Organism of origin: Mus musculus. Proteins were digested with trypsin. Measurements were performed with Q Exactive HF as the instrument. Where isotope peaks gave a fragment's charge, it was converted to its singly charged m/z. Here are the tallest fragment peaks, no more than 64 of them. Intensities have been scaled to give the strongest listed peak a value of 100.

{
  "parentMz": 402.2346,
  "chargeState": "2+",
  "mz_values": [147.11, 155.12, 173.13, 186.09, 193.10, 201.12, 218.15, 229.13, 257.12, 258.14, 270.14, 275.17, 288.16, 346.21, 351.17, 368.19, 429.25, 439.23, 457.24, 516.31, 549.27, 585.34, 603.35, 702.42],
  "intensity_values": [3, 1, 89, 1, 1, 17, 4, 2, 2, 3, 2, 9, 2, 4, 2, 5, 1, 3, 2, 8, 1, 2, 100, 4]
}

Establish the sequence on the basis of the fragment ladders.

The 2+ precursor at m/z 402.2346 corresponds to a neutral mass of 802.455 Da.

y series | from C-terminus | start H2O + H+ (19.018):
y1 147.11: +128.09 = K
y2 218.15: +71.04 = A
y3 275.17: +57.02 = G
y4 346.21: +71.04 = A
y6 516.31: +170.10 = possibly A + V, or G + L/I (order not shown)
y7 603.35: +87.04 = S
y8 702.42: +99.07 = V
Final y -> MH+: 101.04 = T

b-ion series, N-terminus onward, starting at 1.007 (a proton):
b2 201.12: +200.11 = possibly L/I + S, or T + V (order not shown)
b3 288.16: +87.04 = S

The steps fix TVS[170.10]AGAK, where a mass stands for residues that they leave open.

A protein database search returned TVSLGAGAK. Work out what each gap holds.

Gap 170.10 -> LG (170.106)
Calculated mass 802.455 Da; observed 802.455 Da.

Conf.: 0.99
Peaks accounted for:
- 603.35: y7
- 173.13: a2
- 201.12: b2
- 275.17: y3
- 516.31: y6
- 346.21: y4
- 218.15: y2
- 702.42: y8
- 147.11: y1
- 258.14: y3-NH3
- 585.34: y7-H2O
- 270.14: b3-H2O
- 288.16: b3
- 257.12: internal GAGA
- 186.09: internal GAG